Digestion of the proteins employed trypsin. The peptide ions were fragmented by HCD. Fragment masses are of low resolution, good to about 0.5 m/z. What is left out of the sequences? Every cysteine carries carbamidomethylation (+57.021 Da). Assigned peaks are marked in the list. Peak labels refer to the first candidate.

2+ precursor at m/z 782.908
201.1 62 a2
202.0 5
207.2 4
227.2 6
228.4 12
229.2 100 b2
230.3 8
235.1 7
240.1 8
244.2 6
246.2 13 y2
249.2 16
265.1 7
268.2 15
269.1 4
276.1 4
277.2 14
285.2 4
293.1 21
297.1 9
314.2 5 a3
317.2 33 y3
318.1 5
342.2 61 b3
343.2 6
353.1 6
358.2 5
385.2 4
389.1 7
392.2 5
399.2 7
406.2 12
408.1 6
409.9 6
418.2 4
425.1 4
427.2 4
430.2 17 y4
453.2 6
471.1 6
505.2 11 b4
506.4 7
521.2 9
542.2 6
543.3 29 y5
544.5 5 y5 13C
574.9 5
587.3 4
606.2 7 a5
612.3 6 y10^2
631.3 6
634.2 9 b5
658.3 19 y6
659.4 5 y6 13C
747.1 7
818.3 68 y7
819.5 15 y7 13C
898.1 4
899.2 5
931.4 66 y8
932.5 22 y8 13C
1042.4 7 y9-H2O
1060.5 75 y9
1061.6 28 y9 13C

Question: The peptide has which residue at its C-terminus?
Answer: Arginine (R)

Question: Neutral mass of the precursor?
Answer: M = (m/z − 1.00728) × 2 = 1563.801 Da.

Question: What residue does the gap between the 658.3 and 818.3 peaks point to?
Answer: Subtraction gives 160.0, which matches the residue mass of cysteine (C) with carbamidomethylation (160.0).

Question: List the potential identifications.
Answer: DLLYELCDLIAAR
Certainty: high, 99%

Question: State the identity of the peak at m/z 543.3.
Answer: The annotation at m/z 543.3 is y5, which stands for the last 5 residues (LIAAR), charge 1+.